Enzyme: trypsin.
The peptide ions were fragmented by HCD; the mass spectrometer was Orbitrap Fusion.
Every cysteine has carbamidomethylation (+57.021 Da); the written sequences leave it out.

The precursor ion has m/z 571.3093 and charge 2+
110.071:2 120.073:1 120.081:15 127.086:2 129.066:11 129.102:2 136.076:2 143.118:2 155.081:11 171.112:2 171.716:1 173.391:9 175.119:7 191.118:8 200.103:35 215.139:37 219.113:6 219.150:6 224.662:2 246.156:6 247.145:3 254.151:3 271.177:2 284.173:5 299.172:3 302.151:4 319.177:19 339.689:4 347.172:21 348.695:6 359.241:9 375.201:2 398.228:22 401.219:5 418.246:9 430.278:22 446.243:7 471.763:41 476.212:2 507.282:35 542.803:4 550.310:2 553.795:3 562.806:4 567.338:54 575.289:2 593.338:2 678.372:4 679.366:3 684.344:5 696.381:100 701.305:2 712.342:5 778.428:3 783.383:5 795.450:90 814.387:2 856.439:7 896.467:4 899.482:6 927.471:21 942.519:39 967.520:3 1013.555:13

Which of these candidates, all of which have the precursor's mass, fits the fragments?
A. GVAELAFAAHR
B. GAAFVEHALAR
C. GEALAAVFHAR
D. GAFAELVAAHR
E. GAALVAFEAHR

The answer is B. Tally of matched b and y ions: 2 for A, 23 for B, 4 for C, 9 for D and 8 for E.

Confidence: near certain
Peak identities: 696.381 -> y6, 795.450 -> y7, 567.338 -> y5, 471.763 -> y8++, 942.519 -> y8, 507.282 -> y9++, 200.103 -> b3, 430.278 -> y4, 398.228 -> y7++, 347.172 -> b4, 319.177 -> a4, 120.081 -> F immonium, 1013.555 -> y9, 129.066 -> b2, 359.241 -> y3, 418.246 -> a5, 191.118 -> AF-CO internal, 175.119 -> y1, 446.243 -> b5, 348.695 -> y6++, 246.156 -> y2, 219.113 -> AF internal, 219.150 -> FV-CO internal, 284.173 -> y5++, 712.342 -> b7, 684.344 -> a7, 783.383 -> b8, 542.803 -> y10++, 678.372 -> y6-H2O, 339.689 -> y6-H2O++, 896.467 -> b9, 778.428 -> y7-NH3, 247.145 -> FV internal, 550.310 -> y5-NH3, 110.071 -> H immonium, 575.289 -> b6